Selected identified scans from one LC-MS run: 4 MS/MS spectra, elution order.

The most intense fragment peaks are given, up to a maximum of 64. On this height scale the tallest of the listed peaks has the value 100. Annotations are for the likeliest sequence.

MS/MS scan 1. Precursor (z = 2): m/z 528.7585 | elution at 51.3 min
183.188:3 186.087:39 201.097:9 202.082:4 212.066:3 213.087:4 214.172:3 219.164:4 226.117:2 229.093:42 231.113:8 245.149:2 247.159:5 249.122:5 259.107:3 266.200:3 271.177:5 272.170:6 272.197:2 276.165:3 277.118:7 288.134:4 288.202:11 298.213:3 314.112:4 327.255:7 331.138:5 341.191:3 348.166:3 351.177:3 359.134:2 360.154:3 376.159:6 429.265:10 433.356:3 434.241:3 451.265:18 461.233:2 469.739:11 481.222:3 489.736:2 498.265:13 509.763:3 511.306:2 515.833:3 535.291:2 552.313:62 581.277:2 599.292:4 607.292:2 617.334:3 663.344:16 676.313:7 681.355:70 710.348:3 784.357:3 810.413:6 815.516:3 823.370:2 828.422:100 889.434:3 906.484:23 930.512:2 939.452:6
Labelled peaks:
288.20,y2 +LR
451.27,y3 +Y
552.31,y4 +T
681.36,y5 +E
828.42,y6 +F
229.09,b2 +[Carbamyl]-GQ
376.16,b3 +F
271.18,y2-NH3
434.24,y3-NH3
535.29,y4-NH3
663.34,y5-H2O
810.41,y6-H2O
939.45,y7-NH3
469.74,y7-H2O²⁺
212.07,b2-NH3
359.13,b3-NH3
201.10,a2
348.17,a3
249.12,int(FE-CO)
259.11,int(FE-H2O)
277.12,int(FE)
Ranking:
1. [Carbamyl]-GQFETYLR (confidence 99%)
Elemental formula: C47H69N13O15 | Precursor error: -1.1 ppm | Cleavages seen: 5 of 7 | Neutral mass: 1055.502 Da | Residues whose order the peaks leave open: G1-Q2, L7-R8

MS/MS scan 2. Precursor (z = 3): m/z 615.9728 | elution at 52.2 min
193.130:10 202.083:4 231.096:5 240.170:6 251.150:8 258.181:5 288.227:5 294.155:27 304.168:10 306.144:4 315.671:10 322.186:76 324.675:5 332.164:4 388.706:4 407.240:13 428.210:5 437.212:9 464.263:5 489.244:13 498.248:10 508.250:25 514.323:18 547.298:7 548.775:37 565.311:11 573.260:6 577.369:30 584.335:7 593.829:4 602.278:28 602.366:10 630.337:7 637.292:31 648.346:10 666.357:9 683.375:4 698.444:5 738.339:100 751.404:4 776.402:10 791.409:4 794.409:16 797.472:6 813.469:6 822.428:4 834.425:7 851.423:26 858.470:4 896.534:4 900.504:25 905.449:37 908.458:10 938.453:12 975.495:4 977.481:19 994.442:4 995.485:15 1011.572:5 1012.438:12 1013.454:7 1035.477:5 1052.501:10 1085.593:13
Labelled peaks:
322.19,y2 +FR
437.21,y3 +D
508.25,y4 +A
637.29,y5 +E
738.34,y6 +T
851.42,y7 +L
938.45,y8 +S
1052.50,y9 +N
294.16,b2 +[Carbamyl]-LH
407.24,b3 +L
464.26,b4 +G
565.31,b5 +T
666.36,b6 +T
794.41,b7 +Q
908.46,b8 +N
995.49,b9 +S
498.25,b9²⁺
1035.48,y9-NH3
547.30,b5-H2O
648.35,b6-H2O
324.68,b6-H2O²⁺
776.40,b7-H2O
388.71,b7-H2O²⁺
977.48,b9-H2O
489.24,b9-H2O²⁺
202.08,int(NS)
231.10,int(TE)
251.15,int(HL)
Ranking:
1. [Carbamyl]-LHLGTTQNSLTEADFR (confidence 99%)
Elemental formula: C78H124N24O28 | Precursor error: -2.8 ppm | Cleavages seen: 13 of 15 | Neutral mass: 1844.897 Da | Residues whose order the peaks leave open: L1-H2, F15-R16

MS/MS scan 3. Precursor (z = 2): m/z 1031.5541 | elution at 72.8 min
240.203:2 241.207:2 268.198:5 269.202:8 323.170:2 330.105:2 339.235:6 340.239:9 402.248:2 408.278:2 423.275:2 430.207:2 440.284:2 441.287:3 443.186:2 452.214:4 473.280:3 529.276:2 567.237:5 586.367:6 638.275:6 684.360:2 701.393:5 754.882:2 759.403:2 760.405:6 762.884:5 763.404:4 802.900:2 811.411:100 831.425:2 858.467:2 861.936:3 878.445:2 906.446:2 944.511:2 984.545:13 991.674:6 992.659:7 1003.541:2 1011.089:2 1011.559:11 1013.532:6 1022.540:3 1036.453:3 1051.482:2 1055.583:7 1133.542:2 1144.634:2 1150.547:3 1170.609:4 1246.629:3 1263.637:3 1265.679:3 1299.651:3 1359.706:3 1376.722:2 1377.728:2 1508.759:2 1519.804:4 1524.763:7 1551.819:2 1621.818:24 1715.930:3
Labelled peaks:
402.25,y3 +NIR
473.28,y4 +A
586.37,y5 +I
701.39,y6 +D
984.55,y9 +PSV
1055.58,y10 +A
1170.61,y11 +D
1299.65,y12 +E
1524.76,y14 +PQ
762.88,y14²⁺
1621.82,y15 +P
811.41,y15²⁺
861.94,y16²⁺ +T
684.36,y6-NH3
802.90,y15-NH3²⁺
1022.54,prec-H2O²⁺
323.17,int(PPQ)
452.21,int(PPQE)
567.24,int(PPQED)
638.28,int(PPQEDA)
Ranking:
1. [Acetyl]-ILATPPQEDAPSVDIANIR (confidence 90%)
Elemental formula: C90H148N24O31 | Precursor error: +9.4 ppm | Cleavages seen: 11 of 18 | Neutral mass: 2061.094 Da | Residues whose order the peaks leave open: I1-A3, P6-Q7, P11-V13, N17-R19

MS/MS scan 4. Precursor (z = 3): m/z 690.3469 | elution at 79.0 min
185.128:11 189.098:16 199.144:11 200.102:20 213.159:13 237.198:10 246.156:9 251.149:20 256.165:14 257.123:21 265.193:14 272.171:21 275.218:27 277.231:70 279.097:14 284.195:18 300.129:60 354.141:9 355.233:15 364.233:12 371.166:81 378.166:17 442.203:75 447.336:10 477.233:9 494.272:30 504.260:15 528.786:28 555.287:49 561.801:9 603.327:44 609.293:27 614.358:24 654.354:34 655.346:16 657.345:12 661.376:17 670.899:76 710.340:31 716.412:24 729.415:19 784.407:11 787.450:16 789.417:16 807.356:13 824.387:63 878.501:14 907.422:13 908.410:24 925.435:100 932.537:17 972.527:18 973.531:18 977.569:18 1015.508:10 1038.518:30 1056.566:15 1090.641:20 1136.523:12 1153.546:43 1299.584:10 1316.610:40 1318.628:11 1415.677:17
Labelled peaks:
246.16,y2 +AR
494.27,y4 +TF
609.29,y5 +D
710.34,y6 +T
824.39,y7 +N
925.44,y8 +T
1038.52,y9 +I
1153.55,y10 +D
1316.61,y11 +Y
1415.68,y12 +V
300.13,b3 +[Carbamyl]-GAQ
371.17,b4 +A
442.20,b5 +A
555.29,b6 +I
654.35,b7 +V
807.36,y7-NH3
907.42,y8-H2O
908.41,y8-NH3
1136.52,y10-NH3
1299.58,y11-NH3
354.14,b4-NH3
185.13,int(AI)
199.14,int(VV)
200.10,int(AQ)
213.16,int(IV)
256.17,int(AAI)
279.10,int(YD)
284.20,int(AIV)
355.23,int(AAIV)
378.17,int(VYD)
477.23,int(VVYD)
Ranking:
1. [Carbamyl]-GAQAAIVVYDITNTDTFAR (confidence 99%)
Elemental formula: C90H141N25O31 | Precursor error: -1.8 ppm | Cleavages seen: 14 of 18 | Neutral mass: 2068.019 Da | Residues whose order the peaks leave open: G1-Q3, T16-F17, A18-R19

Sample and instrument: Species: Homo sapiens. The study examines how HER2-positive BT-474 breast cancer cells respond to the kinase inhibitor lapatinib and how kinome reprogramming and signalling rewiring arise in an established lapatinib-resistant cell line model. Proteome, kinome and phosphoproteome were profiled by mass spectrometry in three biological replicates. Recorded for this sample: strain: BT-474; material: cultured breast cancer cells; extract: full proteome, hydrophilic strong anion exchange fractionation; fraction: 10. Proteins were cut into peptides with trypsin. Method used for fragmentation: HCD.